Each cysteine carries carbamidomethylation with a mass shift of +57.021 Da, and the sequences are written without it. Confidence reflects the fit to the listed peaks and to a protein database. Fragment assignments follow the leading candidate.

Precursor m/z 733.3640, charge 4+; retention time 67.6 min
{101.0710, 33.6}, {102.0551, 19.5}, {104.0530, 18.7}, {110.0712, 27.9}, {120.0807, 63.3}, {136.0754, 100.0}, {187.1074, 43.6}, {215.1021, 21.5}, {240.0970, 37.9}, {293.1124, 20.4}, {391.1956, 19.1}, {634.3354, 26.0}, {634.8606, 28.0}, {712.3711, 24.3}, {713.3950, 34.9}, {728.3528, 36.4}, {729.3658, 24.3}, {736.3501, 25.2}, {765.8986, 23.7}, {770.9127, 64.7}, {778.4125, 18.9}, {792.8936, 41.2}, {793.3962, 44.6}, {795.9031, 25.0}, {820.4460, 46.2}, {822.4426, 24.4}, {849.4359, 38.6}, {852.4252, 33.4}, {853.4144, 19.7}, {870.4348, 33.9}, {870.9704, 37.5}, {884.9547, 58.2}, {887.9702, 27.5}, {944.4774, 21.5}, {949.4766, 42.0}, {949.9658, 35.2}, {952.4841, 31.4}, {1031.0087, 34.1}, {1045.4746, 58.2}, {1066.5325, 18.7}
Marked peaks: 712.3711 -> y6, 736.3501 -> y12^2+, 792.8936 -> y13^2+, 849.4359 -> y14^2+, 884.9547 -> y15^2+, 949.4766 -> y16^2+, 1031.0087 -> y17^2+, 1066.5325 -> y18^2+, 728.3528 -> b6, 870.4348 -> b8, 240.0970 -> b2-17, 852.4252 -> b8-18, 101.0710 -> a1, 293.1124 -> int. YE, 102.0551 -> imm E, 110.0712 -> imm H, 136.0754 -> imm Y, 793.3962 -> y13^2+ isotope
Suggested sequence: QQEQLTAAYEALLQDHEHLGTLHER (strong, 90%)
Modifications: none | Intensity explained: 48% | Bond coverage: 9 of 24 | Protein match: Protein Daple (CCDC88C, Q9P219) | Protein positions: 1156-1180 | Organism: Homo sapiens | Neutral mass: 2929.427 Da

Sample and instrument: The sample derives from Homo sapiens. Experimental condition: extract: whole proteome; method: triplex SILAC (light/medium/heavy), basic reversed-phase fractionation, Q Exactive; silac mix: light lenalidomide 1 uM, medium lenalidomide 10 uM, heavy DMSO; fraction: 07. enzyme=trypsin. For these spectra the fragmentation method was HCD.